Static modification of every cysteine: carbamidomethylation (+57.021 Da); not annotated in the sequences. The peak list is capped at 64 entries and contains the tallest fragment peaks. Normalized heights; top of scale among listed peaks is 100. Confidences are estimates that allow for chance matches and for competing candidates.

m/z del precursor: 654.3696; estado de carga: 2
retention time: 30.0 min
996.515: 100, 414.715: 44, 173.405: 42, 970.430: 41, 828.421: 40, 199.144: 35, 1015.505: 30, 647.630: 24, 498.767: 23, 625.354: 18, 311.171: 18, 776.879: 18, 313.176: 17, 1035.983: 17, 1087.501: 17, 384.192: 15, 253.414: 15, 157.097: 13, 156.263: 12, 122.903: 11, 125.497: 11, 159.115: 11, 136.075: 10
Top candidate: VVLPAPIADQER
Probability correct: 90%
Theoretical neutral mass: 1306.7245 Da
Precursor error: +0.1 ppm
Intensity explained: 38%
Bond coverage: 3 of 11
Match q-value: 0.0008
Taxon: Ferrimicrobium acidiphilum
Order not fixed by the main ion series: P4-A5, P6-R12
Peak annotations:
996.515: 100 <y9>, 414.715: 44 <y7++>, 173.405: 42 <?>, 970.430: 41 <?>, 828.421: 40 <y7>, 199.144: 35 <b2>, 1015.505: 30 <?>, 647.630: 24 <?>, 498.767: 23 <?>, 625.354: 18 <?>, 311.171: 18 <?>, 776.879: 18 <?>, 313.176: 17 <?>, 1035.983: 17 <?>, 1087.501: 17 <?>, 384.192: 15 <?>, 253.414: 15 <?>, 157.097: 13 <?>, 156.263: 12 <?>, 122.903: 11 <?>, 125.497: 11 <?>, 159.115: 11 <?>, 136.075: 10 <?>

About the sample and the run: The specimen is from Ferrimicrobium acidiphilum DSM 19497. Sample details: strain: DSM 19497; material: cells. Proteins were cut into peptides with trypsin. Acquisition: HCD on Orbitrap Fusion.